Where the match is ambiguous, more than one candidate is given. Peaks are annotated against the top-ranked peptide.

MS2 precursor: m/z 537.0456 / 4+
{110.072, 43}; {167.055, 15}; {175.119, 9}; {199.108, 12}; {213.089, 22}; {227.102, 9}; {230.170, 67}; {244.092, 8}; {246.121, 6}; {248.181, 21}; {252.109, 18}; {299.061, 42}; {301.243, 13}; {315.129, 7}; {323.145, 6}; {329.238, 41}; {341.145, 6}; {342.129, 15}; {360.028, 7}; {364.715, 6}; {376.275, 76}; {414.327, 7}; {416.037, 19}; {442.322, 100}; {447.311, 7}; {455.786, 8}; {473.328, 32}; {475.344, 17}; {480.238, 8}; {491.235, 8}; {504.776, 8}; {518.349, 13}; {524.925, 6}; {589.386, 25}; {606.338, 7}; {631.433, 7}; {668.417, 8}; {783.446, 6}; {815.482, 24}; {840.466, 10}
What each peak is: 110.072: imm H | 199.108: internal PE-CO | 227.102: internal PE | 230.170: cleaved tag | 244.092: internal EN | 252.109: internal HN | 301.243: a(1) | 323.145: internal AHN | 329.238: b(1) | 341.145: internal NPE | 342.129: internal PED | 376.275: y(1) | 414.327: a(2) | 442.322: b(2) | 475.344: y(2) | 491.235: internal PAAHN | 589.386: y(3) | 668.417: b(4) | 783.446: b(5) | 815.482: y(5) | 840.466: b(6)
Possible peptides:
- (tmt)-VIPEDGPAAHNPENVK(tmt)	0.99
Calculated mass: 2144.1632 Da; Error: -4.6 ppm; Backbone bonds with an ion: 9 of 15; Protein: 2-oxoglutarate dehydrogenase complex component E1 (OGDH, F6WSE2); Species: Equus caballus; Residues the ladder does not order: P3-E4, P7-N11, P12-E13

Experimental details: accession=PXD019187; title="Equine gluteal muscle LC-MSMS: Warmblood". The material is from Equus caballus. Protease used: trypsin. Mass spectrometer: Q Exactive HF.